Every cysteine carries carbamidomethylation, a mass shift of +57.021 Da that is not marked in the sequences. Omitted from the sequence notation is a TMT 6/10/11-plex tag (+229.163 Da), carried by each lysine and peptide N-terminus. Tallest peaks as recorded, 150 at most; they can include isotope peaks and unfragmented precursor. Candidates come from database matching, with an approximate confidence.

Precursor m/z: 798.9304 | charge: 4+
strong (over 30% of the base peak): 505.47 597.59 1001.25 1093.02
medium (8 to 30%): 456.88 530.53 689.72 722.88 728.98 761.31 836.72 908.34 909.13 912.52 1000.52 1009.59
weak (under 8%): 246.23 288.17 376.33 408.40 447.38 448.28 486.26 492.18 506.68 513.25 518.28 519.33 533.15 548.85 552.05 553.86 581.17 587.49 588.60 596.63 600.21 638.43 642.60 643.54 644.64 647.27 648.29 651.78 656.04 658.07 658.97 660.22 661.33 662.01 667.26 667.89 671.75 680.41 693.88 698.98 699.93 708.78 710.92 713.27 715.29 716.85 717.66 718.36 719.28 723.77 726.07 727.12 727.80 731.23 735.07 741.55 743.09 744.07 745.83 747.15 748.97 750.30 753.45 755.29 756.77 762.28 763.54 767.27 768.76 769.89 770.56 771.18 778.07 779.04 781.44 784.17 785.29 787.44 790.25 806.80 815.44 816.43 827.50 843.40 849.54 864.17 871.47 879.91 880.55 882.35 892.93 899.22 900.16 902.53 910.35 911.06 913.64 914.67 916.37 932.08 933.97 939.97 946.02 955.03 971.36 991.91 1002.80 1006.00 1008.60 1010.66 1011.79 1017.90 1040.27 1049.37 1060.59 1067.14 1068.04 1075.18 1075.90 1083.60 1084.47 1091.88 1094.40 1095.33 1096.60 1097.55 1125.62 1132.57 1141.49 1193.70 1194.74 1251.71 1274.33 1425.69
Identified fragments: 376.33: y(1) +K; 447.38: y(2) +A; 518.28: y(3) +A; 647.27: y(4) +E; 815.44: y(6) +PA; 408.40: y(6)^2+; 912.52: y(7) +P; 456.88: y(7)^2+; 1009.59: y(8) +P; 505.47: y(8)^2+; 1193.70: y(10) +PS; 597.59: y(10)^2+; 689.72: y(12)^2+ +PS; 761.31: y(14)^2+ +SG; 530.53: b(7)^2+; 643.54: b(9)^2+ +PE; 836.72: b(13)^2+; 879.91: b(14)^2+ +S; 908.34: b(15)^2+ +G; 1000.52: b(17)^2+ +PS; 1093.02: b(19)^2+ +PS; 1083.60: b(19)-H2O^2+; 448.28: y(2) iso1; 519.33: y(3) iso1; 648.29: y(4) iso1; 816.43: y(6) iso1; 913.64: y(7) iso1; 1010.66: y(8) iso1; 1194.74: y(10) iso1
Possible sequences: {"AAGAAMKPEPASMSGPSPSPPPAEAAK": 0.99}
Modified residues: only the fixed ones
Mass error: -0.1 ppm
Matched intensity: 61%
Protein match: Plant auxin-responsive GH3 (PAPYR_1799, A0ABQ8UTE5)
Neutral mass: 3191.692 Da

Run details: The origin of the sample is Paratrimastix pyriformis. Recorded for this sample: material: cells; tmt channels: differential centrifugation subcellular fractions (LOPIT). Proteolysis was carried out with trypsin. Instrument = Orbitrap Fusion; fragmentation = CID. The fragment scans are low resolution (about ±0.5 m/z).